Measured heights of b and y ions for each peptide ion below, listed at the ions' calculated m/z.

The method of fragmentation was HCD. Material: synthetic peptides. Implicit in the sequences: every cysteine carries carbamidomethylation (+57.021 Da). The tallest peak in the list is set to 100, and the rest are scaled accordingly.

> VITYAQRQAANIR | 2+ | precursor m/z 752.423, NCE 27
1329.727, 65 <b12>; 1216.643, 25 <b11>; 1031.563, 39 <b9>; 960.526, 20 <b8>; 832.468, 38 <b7>; 672.379, 41 <y6>; 646.347, 26 <y11^2+>; 473.283, 23 <y4>
314.207, 32 <b3>; 288.203, 21 <y2>; 213.160, 41 <b2>; 175.119, 100 <y1>

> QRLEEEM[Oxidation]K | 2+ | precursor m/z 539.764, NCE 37
785.379, 100 <b6>; 656.336, 49 <b5>; 527.294, 13 <b4>; 294.148, 24 <y2>; 285.167, 8 <b2>; 147.113, 75 <y1>

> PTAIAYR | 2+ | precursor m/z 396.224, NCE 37
694.388, 100 <y6>; 593.341, 73 <y5>; 522.303, 29 <y4>; 409.219, 31 <y3>; 338.182, 12 <y2>; 270.145, 6 <b3>; 199.108, 15 <b2>; 175.119, 55 <y1>

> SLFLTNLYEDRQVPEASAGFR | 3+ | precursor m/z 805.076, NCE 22
1107.053, 25 <y19^2+>; 1033.519, 15 <y18^2+>; 976.977, 55 <y17^2+>; 926.453, 27 <y16^2+>; 869.431, 15 <y15^2+>; 834.410, 100 <y8>; 812.889, 45 <y14^2+>; 790.409, 31 <b13^2+>
740.875, 27 <b12^2+>; 731.358, 25 <y13^2+>; 676.366, 10 <b6>; 461.276, 13 <b4>; 417.709, 47 <y8^2+>; 348.192, 52 <b3>; 201.123, 47 <b2>; 175.119, 10 <y1>